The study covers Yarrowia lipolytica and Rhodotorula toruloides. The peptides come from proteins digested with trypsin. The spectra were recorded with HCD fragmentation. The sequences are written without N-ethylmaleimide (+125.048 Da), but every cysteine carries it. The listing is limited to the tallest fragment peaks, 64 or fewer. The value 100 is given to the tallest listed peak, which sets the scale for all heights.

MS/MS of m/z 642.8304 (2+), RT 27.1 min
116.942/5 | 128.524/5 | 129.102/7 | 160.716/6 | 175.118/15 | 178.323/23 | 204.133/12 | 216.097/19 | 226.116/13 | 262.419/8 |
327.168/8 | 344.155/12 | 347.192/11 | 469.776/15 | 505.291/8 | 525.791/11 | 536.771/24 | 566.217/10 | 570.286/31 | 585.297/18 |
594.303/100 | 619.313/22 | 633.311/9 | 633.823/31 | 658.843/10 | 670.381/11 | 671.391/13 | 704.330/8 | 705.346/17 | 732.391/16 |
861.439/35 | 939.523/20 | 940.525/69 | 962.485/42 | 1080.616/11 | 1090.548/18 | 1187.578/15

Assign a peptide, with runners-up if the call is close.
PPQTELSSAAQR
Match confidence: near certain
Close rivals: n/a

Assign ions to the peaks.
175.118 y1; 619.313 y6; 732.391 y7; 861.439 y8; 962.485 y9; 1090.548 y10; 594.303 y11²⁺; 536.771 y10-H2O²⁺; 585.297 y11-H2O²⁺; 633.823 parent-H2O²⁺; 226.116 PQ internal

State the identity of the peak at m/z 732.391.
mz=732.391; ion=y7; description=the last 7 residues (LSSAAQR), charge 1+

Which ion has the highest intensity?
The ion at m/z 594.303 is y11²⁺, corresponding to the last 11 residues (PQTELSSAAQR), charge 2+.